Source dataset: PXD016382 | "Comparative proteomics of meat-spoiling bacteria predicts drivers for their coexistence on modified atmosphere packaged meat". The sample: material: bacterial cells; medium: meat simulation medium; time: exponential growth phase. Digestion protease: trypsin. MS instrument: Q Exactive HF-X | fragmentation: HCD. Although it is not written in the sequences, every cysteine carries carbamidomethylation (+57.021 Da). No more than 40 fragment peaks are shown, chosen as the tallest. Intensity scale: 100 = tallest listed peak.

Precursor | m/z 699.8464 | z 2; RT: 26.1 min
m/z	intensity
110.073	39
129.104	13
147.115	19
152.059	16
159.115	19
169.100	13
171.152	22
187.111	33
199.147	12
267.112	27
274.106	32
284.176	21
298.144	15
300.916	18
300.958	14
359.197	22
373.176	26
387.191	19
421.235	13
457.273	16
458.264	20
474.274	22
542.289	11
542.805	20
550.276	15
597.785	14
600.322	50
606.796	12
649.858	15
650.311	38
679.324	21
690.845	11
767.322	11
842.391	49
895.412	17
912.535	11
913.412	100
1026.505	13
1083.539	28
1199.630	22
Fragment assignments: 110.073 [Imm-H], 129.104 [y1-H2O], 147.115 [y1], 159.115 [a2], 169.100 [b2-H2O], 187.111 [b2], 267.112 [int EH], 274.106 [int SEG], 284.176 [y2], 298.144 [b3-H2O], 373.176 [b4], 387.191 [int SEGI], 421.235 [y3], 550.276 [y4], 597.785 [y10-H2O^2], 606.796 [y10^2], 650.311 [y11^2], 679.324 [y5], 690.845 [prec-H2O^2], 842.391 [y6], 895.412 [y7-H2O], 1026.505 [y8], 1083.539 [y9]
Best hit: VSEGIAYEEHHK
Confidence: 99%
Neutral mass: 1397.678 Da
Order taken from the database: I5-A6